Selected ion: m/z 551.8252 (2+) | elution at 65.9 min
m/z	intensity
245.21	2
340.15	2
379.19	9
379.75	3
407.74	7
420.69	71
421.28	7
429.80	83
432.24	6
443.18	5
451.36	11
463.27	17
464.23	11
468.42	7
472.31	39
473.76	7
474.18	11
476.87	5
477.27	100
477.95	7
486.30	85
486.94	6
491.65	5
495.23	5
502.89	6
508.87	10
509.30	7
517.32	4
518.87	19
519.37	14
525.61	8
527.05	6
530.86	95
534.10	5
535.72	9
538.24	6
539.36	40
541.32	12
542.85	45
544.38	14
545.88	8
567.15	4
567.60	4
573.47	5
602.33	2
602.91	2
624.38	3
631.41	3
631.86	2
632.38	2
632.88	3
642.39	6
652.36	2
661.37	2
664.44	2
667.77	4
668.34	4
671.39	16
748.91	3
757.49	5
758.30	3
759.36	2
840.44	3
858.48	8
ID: (+304.21)-HVTDTLL [98%]
Monoisotopic mass: 1101.6355 Da
Precursor error: +0.3 ppm
Intensity explained: 31%
Backbone bonds with an ion: 6 of 6
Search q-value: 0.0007
Precursor neutral mass: 1101.636 Da
Peak assignments: 245.21 y2; 379.19 b4++; 429.80 b5++; 443.18 y4-H2O; 486.30 b6++; 541.32 b2; 542.85 precursor-H2O++; 544.38 y5-H2O; 624.38 b3-H2O; 642.39 b3; 661.37 y6; 757.49 b4; 758.30 b4 isotope; 840.44 b5-H2O; 858.48 b5

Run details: Species of origin: Streptomyces formicae. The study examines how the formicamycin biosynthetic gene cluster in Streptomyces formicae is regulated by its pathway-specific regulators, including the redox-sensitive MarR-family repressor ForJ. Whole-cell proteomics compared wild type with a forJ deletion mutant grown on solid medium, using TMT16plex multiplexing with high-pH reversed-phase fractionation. The enzyme used for digestion was trypsin. Fragmentation was carried out by CID, with Orbitrap Eclipse as the instrument. Expect fragment mass errors of up to 0.5 m/z.